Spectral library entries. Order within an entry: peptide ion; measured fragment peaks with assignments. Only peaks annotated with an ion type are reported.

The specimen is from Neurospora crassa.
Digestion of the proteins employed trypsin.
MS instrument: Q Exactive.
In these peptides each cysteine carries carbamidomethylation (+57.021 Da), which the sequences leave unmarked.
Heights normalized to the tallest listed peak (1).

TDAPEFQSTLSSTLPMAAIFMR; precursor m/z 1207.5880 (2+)
- (120.081,0.18) "imm(F)"
- (169.097,0.08) "int. AP"
- (175.119,0.24) "y1"
- (199.108,0.20) "int. PE-28"
- (217.081,0.16) "b2"
- (227.102,0.82) "int. PE"
- (276.134,0.19) "int. FQ"
- (288.119,0.14) "b3"
- (298.139,0.12) "int. APE"
- (306.159,0.07) "y2"
- (371.174,0.07) "int. PMAA"
- (374.170,0.37) "int. PEF"
- (453.228,0.25) "y3"
- (496.202,0.07) "b5-18"
- (502.230,0.46) "int. PEFQ"
- (514.215,0.08) "b5"
- (566.312,0.12) "y4"
- (589.259,0.08) "int. PEFQS"
- (637.350,0.16) "y5"
- (708.392,0.13) "y6"
- (919.448,0.08) "y8-17"
- (936.479,1.00) "y8"
- (1049.560,0.19) "y9"
- (1150.606,0.19) "y10"
- (1237.639,0.31) "y11"
- (1324.672,0.54) "y12"
- (1437.761,0.16) "y13"
- (1438.771,0.16) "y13 iso1"
- (1538.818,0.12) "y14"
- (1625.853,0.22) "y15"
Estimated probability: 99%